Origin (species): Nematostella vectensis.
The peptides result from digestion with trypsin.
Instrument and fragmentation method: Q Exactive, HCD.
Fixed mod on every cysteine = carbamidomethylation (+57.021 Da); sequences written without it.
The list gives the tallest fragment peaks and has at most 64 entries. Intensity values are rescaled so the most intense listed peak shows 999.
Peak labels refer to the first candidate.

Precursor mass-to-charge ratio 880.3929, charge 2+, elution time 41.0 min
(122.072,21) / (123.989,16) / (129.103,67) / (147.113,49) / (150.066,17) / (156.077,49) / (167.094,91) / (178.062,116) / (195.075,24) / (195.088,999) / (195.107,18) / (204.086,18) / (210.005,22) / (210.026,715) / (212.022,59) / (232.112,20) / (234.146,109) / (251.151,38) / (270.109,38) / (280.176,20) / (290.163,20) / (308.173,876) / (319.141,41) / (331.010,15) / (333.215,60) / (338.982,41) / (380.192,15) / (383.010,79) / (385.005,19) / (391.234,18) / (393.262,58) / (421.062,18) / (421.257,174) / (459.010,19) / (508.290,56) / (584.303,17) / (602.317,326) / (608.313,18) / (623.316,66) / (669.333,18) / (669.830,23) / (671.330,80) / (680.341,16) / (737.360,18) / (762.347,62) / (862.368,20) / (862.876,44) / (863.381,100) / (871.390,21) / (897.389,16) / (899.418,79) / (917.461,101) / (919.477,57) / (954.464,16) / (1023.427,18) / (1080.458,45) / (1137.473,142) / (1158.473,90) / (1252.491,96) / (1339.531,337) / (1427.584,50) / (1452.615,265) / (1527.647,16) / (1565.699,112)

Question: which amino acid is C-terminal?
K (lysine).

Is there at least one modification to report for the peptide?
No.

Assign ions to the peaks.
147.113 y1; 234.146 y2; 333.215 y3; 602.317 y6; 762.347 y7; 1023.427 y9; 1080.458 y10; 1137.473 y11; 1252.491 y12; 1339.531 y13; 1452.615 y14; 1565.699 y15; 195.088 b2; 308.173 b3; 421.257 b4; 508.290 b5; 623.316 b6; 680.341 b7; 737.360 b8; 897.389 b9; 1158.473 b11; 1427.584 b14; 129.103 y1-18; 584.303 y6-18; 290.163 b3-18; 167.094 a2; 280.176 a3; 393.262 a4; 871.390 parent-18(2+); 251.151 internal-HI; 270.109 internal-PGD

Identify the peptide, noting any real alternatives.
1. GHIISDGGCTCPGDVSK, 0.99